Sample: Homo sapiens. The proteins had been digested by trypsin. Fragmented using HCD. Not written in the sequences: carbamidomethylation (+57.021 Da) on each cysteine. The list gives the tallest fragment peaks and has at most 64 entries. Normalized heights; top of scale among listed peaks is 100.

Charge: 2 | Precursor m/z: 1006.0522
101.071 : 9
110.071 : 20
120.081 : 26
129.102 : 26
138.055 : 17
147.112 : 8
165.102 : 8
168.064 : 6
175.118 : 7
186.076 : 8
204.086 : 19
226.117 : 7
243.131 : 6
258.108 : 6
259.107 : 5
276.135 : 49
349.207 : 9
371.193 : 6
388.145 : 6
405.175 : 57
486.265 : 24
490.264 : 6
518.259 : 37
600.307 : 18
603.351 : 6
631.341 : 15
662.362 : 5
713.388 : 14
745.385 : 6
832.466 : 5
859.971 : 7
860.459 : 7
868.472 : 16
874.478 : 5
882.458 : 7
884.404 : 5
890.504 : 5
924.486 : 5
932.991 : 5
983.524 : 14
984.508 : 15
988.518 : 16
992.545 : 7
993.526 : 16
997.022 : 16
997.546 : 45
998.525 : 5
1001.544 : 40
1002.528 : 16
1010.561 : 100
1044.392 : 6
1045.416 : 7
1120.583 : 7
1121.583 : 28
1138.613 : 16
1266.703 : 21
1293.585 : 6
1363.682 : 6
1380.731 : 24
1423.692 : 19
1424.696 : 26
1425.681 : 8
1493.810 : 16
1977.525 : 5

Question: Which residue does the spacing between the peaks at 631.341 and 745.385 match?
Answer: The distance between the peaks is 114.044, which fits the residue mass of asparagine (N), 114.043.

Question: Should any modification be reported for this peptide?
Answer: Nope.

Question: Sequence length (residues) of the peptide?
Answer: Residues: 17.

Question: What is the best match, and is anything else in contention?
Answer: FQELLNKQPSLLNHTTK (0.99)

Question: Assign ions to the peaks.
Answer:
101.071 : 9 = immonium Q
110.071 : 20 = immonium H
120.081 : 26 = immonium F
129.102 : 26 = y(1)-18
138.055 : 17 = ?
147.112 : 8 = y(1)
165.102 : 8 = ?
168.064 : 6 = ?
175.118 : 7 = ?
186.076 : 8 = ?
204.086 : 19 = ?
226.117 : 7 = QP internal
243.131 : 6 = EL internal
258.108 : 6 = QE internal
259.107 : 5 = b(2)-17
276.135 : 49 = b(2)
349.207 : 9 = y(3)
371.193 : 6 = QEL internal
388.145 : 6 = b(3)-17
405.175 : 57 = b(3)
486.265 : 24 = y(4)
490.264 : 6 = a(4)
518.259 : 37 = b(4)
600.307 : 18 = y(5)
603.351 : 6 = a(5)
631.341 : 15 = b(5)
662.362 : 5 = PSLLNH internal
713.388 : 14 = y(6)
745.385 : 6 = b(6)
832.466 : 5 = ?
859.971 : 7 = y(15)-17^2+
860.459 : 7 = ?
868.472 : 16 = ?
874.478 : 5 = ?
882.458 : 7 = ?
884.404 : 5 = ?
890.504 : 5 = ?
924.486 : 5 = b(16)-17^2+
932.991 : 5 = b(16)^2+
983.524 : 14 = b(8)-18
984.508 : 15 = b(8)-17
988.518 : 16 = ?
992.545 : 7 = y(9)-18
993.526 : 16 = y(9)-17
997.022 : 16 = ?
997.546 : 45 = prec-17^2+
998.525 : 5 = ?
1001.544 : 40 = b(8)
1002.528 : 16 = ?
1010.561 : 100 = y(9)
1044.392 : 6 = ?
1045.416 : 7 = ?
1120.583 : 7 = ?
1121.583 : 28 = y(10)-17
1138.613 : 16 = y(10)
1266.703 : 21 = y(11)
1293.585 : 6 = ?
1363.682 : 6 = ?
1380.731 : 24 = ?
1423.692 : 19 = ?
1424.696 : 26 = ?
1425.681 : 8 = ?
1493.810 : 16 = ?
1977.525 : 5 = ?

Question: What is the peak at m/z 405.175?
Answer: The peak at m/z 405.175 comes from b(3), that is, the first 3 residues (FQE), charge 1+.

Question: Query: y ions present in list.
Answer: y1, y3, y4, y5, y6, y9, y10 and y11.